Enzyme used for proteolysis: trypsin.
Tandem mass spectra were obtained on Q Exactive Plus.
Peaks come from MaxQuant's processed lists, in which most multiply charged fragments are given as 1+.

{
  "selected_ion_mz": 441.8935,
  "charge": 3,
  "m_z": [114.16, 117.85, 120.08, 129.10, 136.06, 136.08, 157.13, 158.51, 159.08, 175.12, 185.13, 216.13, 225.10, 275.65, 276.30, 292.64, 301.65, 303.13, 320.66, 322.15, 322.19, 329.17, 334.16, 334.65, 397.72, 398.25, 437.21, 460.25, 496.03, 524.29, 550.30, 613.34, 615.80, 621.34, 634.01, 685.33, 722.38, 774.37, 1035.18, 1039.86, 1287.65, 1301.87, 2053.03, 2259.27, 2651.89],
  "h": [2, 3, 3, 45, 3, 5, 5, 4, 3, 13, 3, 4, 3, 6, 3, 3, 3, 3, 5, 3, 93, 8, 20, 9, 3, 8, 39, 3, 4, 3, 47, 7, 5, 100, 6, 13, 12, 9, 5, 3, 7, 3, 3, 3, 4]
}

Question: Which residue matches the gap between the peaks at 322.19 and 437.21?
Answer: Peak-to-peak difference 115.02; matches aspartate (D), residue mass 115.03.

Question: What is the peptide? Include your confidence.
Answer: SKNGNTTAIDFR
Est. probability: 0.98

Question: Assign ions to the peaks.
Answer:
imm F	120.08
internal AI-CO	157.13
y1	175.12
internal AI	185.13
b2	216.13
y4^2+	275.65
b6-H2O^2+	292.64
b6^2+	301.65
y2	322.19
y3	437.21
y4	550.30
y5	621.34
b7-H2O	685.33
y6	722.38
b8	774.37